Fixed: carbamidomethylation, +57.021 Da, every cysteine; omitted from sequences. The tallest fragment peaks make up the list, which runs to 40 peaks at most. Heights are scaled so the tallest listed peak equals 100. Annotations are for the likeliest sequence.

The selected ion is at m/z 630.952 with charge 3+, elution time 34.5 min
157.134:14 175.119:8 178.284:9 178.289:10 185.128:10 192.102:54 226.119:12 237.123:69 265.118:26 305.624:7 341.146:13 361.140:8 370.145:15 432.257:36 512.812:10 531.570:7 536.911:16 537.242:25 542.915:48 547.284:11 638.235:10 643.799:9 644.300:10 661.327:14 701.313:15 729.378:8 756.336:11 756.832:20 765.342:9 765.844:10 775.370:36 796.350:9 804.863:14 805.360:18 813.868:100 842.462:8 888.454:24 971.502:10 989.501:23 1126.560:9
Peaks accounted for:
y1 175.12
int. PQ 226.12
a2 237.12
b2 265.12
int. PQD 341.15
y4 432.26
y14+++ 542.92
y5 547.28
int. PQDCH 638.24
y11++ 643.80
y6-NH3 644.30
y6 661.33
y12++ 701.31
y13-H2O++ 756.34
y13-NH3++ 756.83
y13++ 765.34
y13++ iso1 765.84
y7 775.37
y14-H2O++ 804.86
y14-NH3++ 805.36
y14++ 813.87
y8 888.45
y9 989.50
y10 1126.56
Peptide matches:
1. YTPQDCHTLNNDGSLR (almost certain, 99%)
Chemical formula: C77H119N25O29S | Intensity explained: 71% | Cleavages seen: 12 of 15 | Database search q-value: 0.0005 | Source protein: Ribose 1,5-bisphosphate phosphokinase PhnN (phnN, Q8X5P4) | Precursor neutral mass: 1889.834 Da | Order taken from the database: Y1-T2, G13-L15

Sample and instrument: The specimen is from Escherichia coli. The sample: run type: fraction series; strain: K12; material: affinity pull-down eluate from cell lysate; genotype: SPA-tagged rpoB; treatment: anti-FLAG pull-down, bait RpoB; extract: sulfo-SDA crosslinked tryptic peptides, peptide size exclusion fraction; fraction: SEC fraction 11. Protease used: trypsin. Spectrometer: Orbitrap Fusion Lumos.